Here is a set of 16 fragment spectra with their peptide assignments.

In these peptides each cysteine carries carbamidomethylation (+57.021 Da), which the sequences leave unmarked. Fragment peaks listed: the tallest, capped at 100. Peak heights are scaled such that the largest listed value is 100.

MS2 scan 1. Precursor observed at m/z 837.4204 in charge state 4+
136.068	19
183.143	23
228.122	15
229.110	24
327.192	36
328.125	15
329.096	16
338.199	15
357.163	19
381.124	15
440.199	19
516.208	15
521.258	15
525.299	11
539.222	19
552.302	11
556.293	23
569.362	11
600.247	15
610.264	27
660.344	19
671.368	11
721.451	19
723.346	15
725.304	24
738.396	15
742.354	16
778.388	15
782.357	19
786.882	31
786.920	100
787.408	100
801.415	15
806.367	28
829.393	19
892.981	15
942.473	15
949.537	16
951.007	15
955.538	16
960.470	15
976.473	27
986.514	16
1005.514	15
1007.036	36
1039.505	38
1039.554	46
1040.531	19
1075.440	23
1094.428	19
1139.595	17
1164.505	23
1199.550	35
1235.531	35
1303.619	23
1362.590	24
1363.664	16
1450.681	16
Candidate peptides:
  DNEDGPQHTVAAVDLLVPGVGELFGGGLREER, probable
Chemical formula: C144H228N42O50
Mass error: -1.9 ppm
Bond coverage: 8 of 31
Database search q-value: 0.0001
Source protein: Asparaginyl-tRNA synthetase (NARS2, Q96I59)
Taxon: Homo sapiens
Annotated peaks:
y15++: 786.92
y19++: 1007.04
b12: 1235.53
b14++: 725.30
b10-H2O: 1075.44
b11: 1164.51
y12++: 660.34
b16-H2O++: 829.39
y18++: 949.54
y17++: 892.98
y14++: 738.40
y15-NH3++: 778.39
b20-H2O++: 1005.51

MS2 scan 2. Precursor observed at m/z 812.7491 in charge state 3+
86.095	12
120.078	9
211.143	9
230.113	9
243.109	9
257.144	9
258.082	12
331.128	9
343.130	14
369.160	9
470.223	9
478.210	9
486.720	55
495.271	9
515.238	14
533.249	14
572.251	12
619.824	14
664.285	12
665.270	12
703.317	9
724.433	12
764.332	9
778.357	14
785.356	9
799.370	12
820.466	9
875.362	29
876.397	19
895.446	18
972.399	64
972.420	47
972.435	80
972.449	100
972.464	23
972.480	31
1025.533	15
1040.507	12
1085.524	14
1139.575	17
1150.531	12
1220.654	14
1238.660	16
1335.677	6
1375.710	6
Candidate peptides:
  ADTNLGNILLNVLIPPNMPCTR, probable
Chemical formula: C105H178N30O32S2
Mass error: -16.8 ppm
Bond coverage: 6 of 21
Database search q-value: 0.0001
Source protein: Nuclear pore complex protein Nup50 (NUP50, Q9UKX7)
Taxon: Homo sapiens
Annotated peaks:
y8: 972.44
y8++: 486.72
b9-NH3: 895.45
b12: 1238.66
b5: 515.24
y4: 533.25
y9: 1085.52
b12-H2O: 1220.65
y5: 664.29
imm L/I: 86.10
y8-NH3++: 478.21

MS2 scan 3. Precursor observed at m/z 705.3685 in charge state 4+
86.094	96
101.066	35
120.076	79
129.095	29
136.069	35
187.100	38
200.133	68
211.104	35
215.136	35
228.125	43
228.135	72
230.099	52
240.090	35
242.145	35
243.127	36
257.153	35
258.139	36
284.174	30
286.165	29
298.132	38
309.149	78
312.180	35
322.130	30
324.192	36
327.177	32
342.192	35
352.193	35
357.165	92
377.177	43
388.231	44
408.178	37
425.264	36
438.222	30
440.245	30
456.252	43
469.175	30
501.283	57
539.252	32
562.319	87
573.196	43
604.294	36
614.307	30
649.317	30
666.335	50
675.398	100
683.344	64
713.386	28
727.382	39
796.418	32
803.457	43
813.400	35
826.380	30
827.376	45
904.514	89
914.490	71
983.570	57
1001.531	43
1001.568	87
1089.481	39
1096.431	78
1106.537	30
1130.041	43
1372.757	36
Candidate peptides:
  NLEVLNFFNNQIEELPTQISSLQK, probable
Chemical formula: C126H200N32O41
Mass error: -3.5 ppm
Bond coverage: 8 of 23
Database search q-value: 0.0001
Source protein: Ras suppressor protein 1 (RSU1, Q15404)
Taxon: Homo sapiens
Annotated peaks:
y6: 675.40
imm L/I: 86.09
y8: 904.51
y5: 562.32
y9: 1001.57
b2: 228.14
y9-H2O: 983.57
y9++: 501.28
b6-NH3: 666.34
b4: 456.25
y7: 803.46
y12: 1372.76
b2-NH3: 211.10
b7-NH3: 813.40

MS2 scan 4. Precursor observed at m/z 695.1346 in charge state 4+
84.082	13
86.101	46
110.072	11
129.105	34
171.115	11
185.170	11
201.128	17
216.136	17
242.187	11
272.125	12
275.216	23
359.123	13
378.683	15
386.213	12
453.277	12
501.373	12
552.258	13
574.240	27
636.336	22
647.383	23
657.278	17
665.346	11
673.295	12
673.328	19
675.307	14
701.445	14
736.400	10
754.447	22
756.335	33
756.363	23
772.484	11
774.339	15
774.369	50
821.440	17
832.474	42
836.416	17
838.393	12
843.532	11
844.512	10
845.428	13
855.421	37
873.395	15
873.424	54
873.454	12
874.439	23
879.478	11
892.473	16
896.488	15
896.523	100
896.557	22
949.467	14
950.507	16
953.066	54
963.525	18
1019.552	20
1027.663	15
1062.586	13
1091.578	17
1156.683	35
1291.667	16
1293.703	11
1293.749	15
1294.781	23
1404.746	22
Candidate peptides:
  SKDDQVTVIGAGVTLHEALAAAELLKK, confident
Chemical formula: C122H209N33O40
Mass error: -8.7 ppm
Bond coverage: 15 of 26
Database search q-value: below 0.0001
Source protein: Transketolase (TKT, P29401)
Taxon: Homo sapiens
Annotated peaks:
y18++: 896.52
b8: 873.42
y19++: 953.07
b7: 774.37
y16++: 832.47
b8-H2O: 855.42
y11: 1156.68
b5: 574.24
y12++: 647.38
b7-H2O: 756.36
y14++: 754.45
b6: 673.33
b2: 216.14
y10: 1027.66
b7-H2O++: 378.68
y12: 1293.75
y6: 701.45
imm K-NH3: 84.08
int(DDQ): 359.12
int(AAE): 272.13
y4: 501.37
int(LK): 242.19
y8: 843.53
y7: 772.48
imm H: 110.07

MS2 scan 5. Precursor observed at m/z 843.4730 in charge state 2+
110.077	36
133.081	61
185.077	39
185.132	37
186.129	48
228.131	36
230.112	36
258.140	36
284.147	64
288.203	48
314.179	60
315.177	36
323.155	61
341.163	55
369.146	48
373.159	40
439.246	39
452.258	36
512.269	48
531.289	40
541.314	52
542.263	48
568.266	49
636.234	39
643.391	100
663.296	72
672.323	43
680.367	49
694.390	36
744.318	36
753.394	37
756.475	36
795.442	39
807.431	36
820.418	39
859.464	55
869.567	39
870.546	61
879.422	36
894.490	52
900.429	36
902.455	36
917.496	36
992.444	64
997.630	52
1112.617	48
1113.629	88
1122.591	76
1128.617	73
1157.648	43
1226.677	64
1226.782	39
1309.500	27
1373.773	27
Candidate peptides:
  ALEFLDQLLLQNIR, probable
Chemical formula: C77H128N20O22
Mass error: -11.7 ppm
Bond coverage: 7 of 13
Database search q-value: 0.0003
Source protein: Condensin-2 complex subunit D3 (NCAPD3, P42695)
Taxon: Homo sapiens
Annotated peaks:
y5: 643.39
b3: 314.18
y8: 997.63
y2: 288.20
y7: 869.57
b2: 185.13
y6: 756.48

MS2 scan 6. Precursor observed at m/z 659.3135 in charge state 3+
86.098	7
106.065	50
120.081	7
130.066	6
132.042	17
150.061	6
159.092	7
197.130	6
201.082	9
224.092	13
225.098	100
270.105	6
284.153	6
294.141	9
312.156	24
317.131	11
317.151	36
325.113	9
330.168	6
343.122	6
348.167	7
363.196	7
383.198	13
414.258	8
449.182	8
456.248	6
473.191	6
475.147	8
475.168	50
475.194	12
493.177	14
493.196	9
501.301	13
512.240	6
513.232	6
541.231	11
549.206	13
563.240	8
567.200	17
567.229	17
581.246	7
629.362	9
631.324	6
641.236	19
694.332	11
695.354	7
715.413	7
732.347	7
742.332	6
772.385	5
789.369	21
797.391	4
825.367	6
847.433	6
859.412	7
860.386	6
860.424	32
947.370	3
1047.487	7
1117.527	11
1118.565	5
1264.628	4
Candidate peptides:
  (-17.03)-QSLAESLFAWACQSPLGK, probable
Chemical formula: C89H134N22O27S
Mass error: -16.3 ppm
Bond coverage: 8 of 17
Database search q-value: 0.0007
Source protein: Nuclear pore complex protein Nup205 (NUP205, Q92621)
Taxon: Homo sapiens
Annotated peaks:
y8: 860.42
b3: 312.16
y5: 501.30
b4: 383.20
y10: 1117.53
b7-H2O: 694.33
b3-H2O: 294.14
y6: 629.36
b8: 859.41
imm L/I: 86.10
imm F: 120.08
imm W: 159.09
b6-H2O: 581.25
int(ESL): 330.17
b5: 512.24
y14++: 797.39
y11: 1264.63

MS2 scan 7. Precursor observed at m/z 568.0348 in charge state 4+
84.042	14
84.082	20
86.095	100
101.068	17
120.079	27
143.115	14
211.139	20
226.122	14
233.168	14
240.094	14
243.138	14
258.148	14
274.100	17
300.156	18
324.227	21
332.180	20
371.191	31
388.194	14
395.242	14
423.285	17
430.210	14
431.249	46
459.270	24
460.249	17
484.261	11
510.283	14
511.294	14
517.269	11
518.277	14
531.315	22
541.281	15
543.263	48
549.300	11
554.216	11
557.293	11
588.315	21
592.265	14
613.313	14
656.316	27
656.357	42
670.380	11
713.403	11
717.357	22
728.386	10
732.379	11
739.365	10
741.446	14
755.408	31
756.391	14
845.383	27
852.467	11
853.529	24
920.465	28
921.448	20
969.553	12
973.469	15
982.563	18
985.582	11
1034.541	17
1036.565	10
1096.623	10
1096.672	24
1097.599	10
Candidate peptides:
  RTPMGIVLDALEQQEEGINR, probable
Chemical formula: C95H161N29O33S
Mass error: -19.0 ppm
Bond coverage: 6 of 19
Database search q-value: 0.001
Source protein: PRA1 family protein 3 (ARL6IP5, O75915)
Taxon: Homo sapiens
Annotated peaks:
imm L/I: 86.10
b5: 543.26
b6: 656.36
y4: 459.27
y6: 717.36
y5: 588.32
int(LDA): 300.16
y8: 973.47
b10-H2O: 1036.57

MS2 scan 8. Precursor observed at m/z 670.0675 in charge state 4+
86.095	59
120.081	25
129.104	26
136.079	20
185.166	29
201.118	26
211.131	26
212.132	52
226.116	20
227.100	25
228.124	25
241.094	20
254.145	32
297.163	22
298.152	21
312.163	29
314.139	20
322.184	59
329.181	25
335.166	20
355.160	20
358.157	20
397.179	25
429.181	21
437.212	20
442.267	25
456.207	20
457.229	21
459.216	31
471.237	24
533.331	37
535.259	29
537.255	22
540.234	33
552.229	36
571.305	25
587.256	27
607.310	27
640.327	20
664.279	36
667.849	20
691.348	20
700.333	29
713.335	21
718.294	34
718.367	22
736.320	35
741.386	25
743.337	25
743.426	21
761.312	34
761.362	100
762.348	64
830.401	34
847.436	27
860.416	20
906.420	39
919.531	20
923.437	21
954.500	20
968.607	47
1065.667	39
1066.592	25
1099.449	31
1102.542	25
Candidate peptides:
  LTNLEEFMAANNNLELVPESLCR, probable
Chemical formula: C114H185N31O39S2
Mass error: -17.9 ppm
Bond coverage: 8 of 22
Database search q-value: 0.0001
Source protein: Protein flightless-1 homolog (FLII, Q13045)
Taxon: Homo sapiens
Annotated peaks:
y6: 761.36
imm L/I: 86.10
b7-NH3: 830.40
y4: 535.26
b7: 847.44
b3: 329.18
imm F: 120.08
b4: 442.27
b5: 571.31
y6-H2O: 743.34
y9: 1102.54
y7: 860.42

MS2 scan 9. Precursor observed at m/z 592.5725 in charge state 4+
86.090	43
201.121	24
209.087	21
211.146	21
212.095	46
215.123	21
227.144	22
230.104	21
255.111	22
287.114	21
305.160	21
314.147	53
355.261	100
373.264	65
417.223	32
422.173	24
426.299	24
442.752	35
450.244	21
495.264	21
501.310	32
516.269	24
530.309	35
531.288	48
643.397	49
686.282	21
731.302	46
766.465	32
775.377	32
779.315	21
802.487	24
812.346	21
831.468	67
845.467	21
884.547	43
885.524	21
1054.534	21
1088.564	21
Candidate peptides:
  NAQMAQSPILLLGGAASTLLQNR, probable
Chemical formula: C101H175N31O32S
Mass error: -5.5 ppm
Bond coverage: 7 of 22
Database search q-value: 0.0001
Source protein: 2-hydroxyacyl-CoA lyase 2 (ILVBL, A1L0T0)
Taxon: Homo sapiens
Annotated peaks:
y7: 831.47
b3: 314.15
y5: 643.40
b7: 731.30
y8-H2O++: 442.75
y4: 530.31
y3: 417.22
b10: 1054.53

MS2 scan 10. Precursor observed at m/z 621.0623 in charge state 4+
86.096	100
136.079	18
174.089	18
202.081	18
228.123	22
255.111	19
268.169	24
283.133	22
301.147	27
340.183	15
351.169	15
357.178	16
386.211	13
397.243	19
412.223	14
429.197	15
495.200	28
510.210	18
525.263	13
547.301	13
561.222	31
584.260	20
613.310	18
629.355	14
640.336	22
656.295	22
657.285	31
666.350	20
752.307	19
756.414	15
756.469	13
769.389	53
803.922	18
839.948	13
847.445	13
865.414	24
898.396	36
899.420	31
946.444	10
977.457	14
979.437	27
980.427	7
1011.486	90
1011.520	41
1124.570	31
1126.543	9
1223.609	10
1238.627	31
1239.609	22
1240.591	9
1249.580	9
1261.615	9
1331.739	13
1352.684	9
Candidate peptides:
  NSVMELIANGTLNILEEENHIK, probable
Chemical formula: C106H177N29O37S
Mass error: -15.3 ppm
Bond coverage: 7 of 21
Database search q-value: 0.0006
Source protein: Exportin-5 (XPO5, Q9HAV4)
Taxon: Homo sapiens
Annotated peaks:
imm L/I: 86.10
b10-H2O: 1011.49
y6: 769.39
b6-NH3: 657.29
b5: 561.22
y9: 1124.57
y10: 1238.63
b3: 301.15
b3-H2O: 283.13
y5: 640.34
b6-H2O: 656.30
b2: 202.08
a2: 174.09

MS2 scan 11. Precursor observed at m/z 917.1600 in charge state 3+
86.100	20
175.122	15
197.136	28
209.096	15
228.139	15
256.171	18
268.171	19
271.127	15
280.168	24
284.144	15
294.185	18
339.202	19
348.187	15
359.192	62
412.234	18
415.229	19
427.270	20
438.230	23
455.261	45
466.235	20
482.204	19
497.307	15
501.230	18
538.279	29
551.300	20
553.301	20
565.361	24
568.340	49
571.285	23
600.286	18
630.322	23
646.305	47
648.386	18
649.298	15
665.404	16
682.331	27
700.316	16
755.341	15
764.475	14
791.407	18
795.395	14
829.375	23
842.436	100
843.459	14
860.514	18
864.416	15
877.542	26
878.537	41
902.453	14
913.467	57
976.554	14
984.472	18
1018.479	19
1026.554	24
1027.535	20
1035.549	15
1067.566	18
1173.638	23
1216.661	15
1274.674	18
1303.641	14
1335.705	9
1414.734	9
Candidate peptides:
  ALAAQLPVLPWSEVTFLAPVTWPDK, probable
Chemical formula: C133H201N29O34
Mass error: -11.2 ppm
Bond coverage: 11 of 24
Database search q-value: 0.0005
Source protein: Oxaloacetate tautomerase FAHD2B, mitochondrial (FAHD2B, Q6P2I3)
Taxon: Homo sapiens
Annotated peaks:
y7: 842.44
y3: 359.19
y8: 913.47
b6: 568.34
b5: 455.26
b9: 877.54
y9: 1026.55
b5-NH3: 438.23
y10: 1173.64
int(QLP): 339.20
b9-NH3: 860.51
y11: 1274.67
b7: 665.40
b8: 764.48

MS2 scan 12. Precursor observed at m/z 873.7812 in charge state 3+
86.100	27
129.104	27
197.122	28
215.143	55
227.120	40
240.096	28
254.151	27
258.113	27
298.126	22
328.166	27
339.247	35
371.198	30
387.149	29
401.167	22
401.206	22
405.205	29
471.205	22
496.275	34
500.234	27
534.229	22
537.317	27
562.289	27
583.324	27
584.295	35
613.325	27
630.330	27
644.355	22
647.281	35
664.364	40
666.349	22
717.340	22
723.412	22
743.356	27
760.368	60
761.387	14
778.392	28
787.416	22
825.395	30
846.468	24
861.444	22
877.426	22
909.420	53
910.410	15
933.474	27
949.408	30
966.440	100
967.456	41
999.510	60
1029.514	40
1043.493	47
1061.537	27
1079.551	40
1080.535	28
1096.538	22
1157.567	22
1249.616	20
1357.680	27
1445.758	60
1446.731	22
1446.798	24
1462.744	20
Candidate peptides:
  IEQEFLTEALPVGLIGMNCILMK, probable
Chemical formula: C117H195N27O34S3
Mass error: -11.6 ppm
Bond coverage: 9 of 22
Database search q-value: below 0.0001
Source protein: Ribonucleoside-diphosphate reductase subunit M2 B (RRM2B, Q7LG56)
Taxon: Homo sapiens
Annotated peaks:
y8: 966.44
y13: 1445.76
a2: 215.14
y7: 909.42
b9-H2O: 1043.49
y5: 664.36
y9: 1079.55
b3: 371.20
int(EQE): 387.15
y6: 778.39
int(PVG): 254.15
b4: 500.23
b6-NH3: 743.36
y12-NH3++: 666.35
b7: 861.44
b10-NH3: 1157.57

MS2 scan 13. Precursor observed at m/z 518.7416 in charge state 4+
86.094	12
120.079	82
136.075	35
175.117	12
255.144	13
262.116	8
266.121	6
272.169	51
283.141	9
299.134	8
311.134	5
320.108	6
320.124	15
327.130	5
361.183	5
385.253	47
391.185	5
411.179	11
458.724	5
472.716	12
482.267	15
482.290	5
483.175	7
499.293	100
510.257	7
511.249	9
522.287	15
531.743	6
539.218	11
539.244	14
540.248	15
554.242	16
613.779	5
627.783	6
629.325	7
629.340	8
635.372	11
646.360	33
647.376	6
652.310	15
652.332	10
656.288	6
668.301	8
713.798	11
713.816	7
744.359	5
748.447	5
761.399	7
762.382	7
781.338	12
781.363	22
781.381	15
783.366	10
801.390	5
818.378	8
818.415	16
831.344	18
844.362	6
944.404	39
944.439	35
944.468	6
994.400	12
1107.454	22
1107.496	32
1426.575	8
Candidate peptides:
  ICHQIEYYFGDFNLPR, confident
Chemical formula: C96H134N24O26S
Mass error: -12.0 ppm
Bond coverage: 13 of 15
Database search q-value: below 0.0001
Source protein: Lupus La protein (SSB, P05455)
Taxon: Homo sapiens
Annotated peaks:
y4: 499.29
imm F: 120.08
y2: 272.17
y3: 385.25
imm Y: 136.08
b7: 944.44
y5: 646.36
b8: 1107.50
b6: 781.36
y7: 818.42
b8++: 554.24
int(FGD): 320.12
y4-NH3: 482.27
b4: 539.24
y2-NH3: 255.14
imm L/I: 86.09
b7++: 472.72
y1: 175.12
b3: 411.18
b5: 652.33
int(FN): 262.12
y5-NH3: 629.34
b11++: 713.82
y6: 761.40
b13++: 844.36
b9++: 627.78
b10++: 656.29
b6++: 391.19
y6-NH3: 744.36
y7-NH3: 801.39
int(YY): 327.13

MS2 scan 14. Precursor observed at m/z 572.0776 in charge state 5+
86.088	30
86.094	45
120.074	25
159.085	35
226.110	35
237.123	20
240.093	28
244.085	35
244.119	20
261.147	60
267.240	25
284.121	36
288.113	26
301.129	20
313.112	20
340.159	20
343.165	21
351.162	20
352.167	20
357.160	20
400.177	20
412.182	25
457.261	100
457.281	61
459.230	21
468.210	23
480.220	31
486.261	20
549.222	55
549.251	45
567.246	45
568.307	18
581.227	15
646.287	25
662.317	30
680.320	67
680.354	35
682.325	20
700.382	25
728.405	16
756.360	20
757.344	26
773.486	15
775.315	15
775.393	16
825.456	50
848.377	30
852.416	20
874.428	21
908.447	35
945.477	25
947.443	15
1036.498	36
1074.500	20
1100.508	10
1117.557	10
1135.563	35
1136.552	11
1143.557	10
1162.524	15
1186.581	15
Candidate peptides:
  VHNESILDQVWNIFSEASNSEPVNK, probable
Chemical formula: C125H190N34O43
Mass error: -7.3 ppm
Bond coverage: 9 of 24
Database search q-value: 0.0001
Source protein: Cell growth-regulating nucleolar protein (LYAR, Q9NX58)
Taxon: Homo sapiens
Annotated peaks:
y4: 457.28
imm L/I: 86.09
b5-H2O: 549.25
b5: 567.25
b9: 1036.50
b8: 908.45
b10: 1135.56
b4: 480.22
b6-H2O: 662.32
y12-NH3++: 646.29
y9: 945.48
y8: 874.43
y10: 1074.50
y15-H2O++: 852.42
y5-H2O: 568.31
b16-H2O++: 947.44
y20-H2O++: 1136.55
b10-H2O: 1117.56

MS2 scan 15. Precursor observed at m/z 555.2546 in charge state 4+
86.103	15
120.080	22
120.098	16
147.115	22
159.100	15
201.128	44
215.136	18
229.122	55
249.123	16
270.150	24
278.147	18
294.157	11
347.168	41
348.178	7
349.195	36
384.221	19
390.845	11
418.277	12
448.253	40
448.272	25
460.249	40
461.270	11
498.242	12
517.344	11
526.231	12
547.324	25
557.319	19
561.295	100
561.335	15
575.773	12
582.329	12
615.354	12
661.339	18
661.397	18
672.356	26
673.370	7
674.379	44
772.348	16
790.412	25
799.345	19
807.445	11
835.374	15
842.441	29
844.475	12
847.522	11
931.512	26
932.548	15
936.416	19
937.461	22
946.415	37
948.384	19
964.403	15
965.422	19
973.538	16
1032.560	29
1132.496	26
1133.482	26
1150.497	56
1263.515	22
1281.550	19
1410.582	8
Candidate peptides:
  EGDDRPFFWMFENVVAMK, probable
Chemical formula: C102H144N24O28S2
Mass error: -5.9 ppm
Bond coverage: 8 of 17
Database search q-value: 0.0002
Source protein: DNA (cytosine-5)-methyltransferase 3B (DNMT3B, Q9UBC3)
Taxon: Homo sapiens
Annotated peaks:
b9: 1150.50
y4: 448.25
b8-H2O: 946.42
y3: 349.20
b9-H2O: 1132.50
b9-NH3: 1133.48
y5: 547.32
y7: 790.41
imm F: 120.08
y1: 147.12
b10-H2O: 1263.52
int(NVVA): 384.22
b7-H2O: 799.35
a8: 936.42
b10: 1281.55
b8: 964.40
b11-H2O: 1410.58

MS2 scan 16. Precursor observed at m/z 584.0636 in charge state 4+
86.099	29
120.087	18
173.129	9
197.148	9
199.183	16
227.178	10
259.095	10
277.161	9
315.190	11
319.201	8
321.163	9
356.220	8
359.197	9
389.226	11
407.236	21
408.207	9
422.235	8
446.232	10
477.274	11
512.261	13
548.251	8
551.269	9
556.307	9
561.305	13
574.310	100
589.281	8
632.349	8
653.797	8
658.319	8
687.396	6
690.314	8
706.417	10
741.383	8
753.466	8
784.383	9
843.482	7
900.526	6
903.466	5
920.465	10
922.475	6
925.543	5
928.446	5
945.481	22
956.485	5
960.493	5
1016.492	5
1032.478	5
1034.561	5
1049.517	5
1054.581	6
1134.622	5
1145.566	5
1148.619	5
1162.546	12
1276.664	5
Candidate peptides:
  ILTSVDQYLELIGNSLPGTTAK, probable
Chemical formula: C104H173N25O35
Mass error: -11.7 ppm
Bond coverage: 7 of 21
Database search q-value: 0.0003
Source protein: Protein Niban 2 (NIBAN2, Q96TA1)
Taxon: Homo sapiens
Annotated peaks:
y6: 574.31
imm L/I: 86.10
y10: 945.48
a2: 199.18
y5: 477.27
b2: 227.18
b8: 920.47
y6-H2O: 556.31
y3: 319.20
y7: 687.40
b10-NH3: 1145.57

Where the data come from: Species sampled: Homo sapiens. Proteins were subjected to digestion with trypsin. Instrument of acquisition: TripleTOF 5600.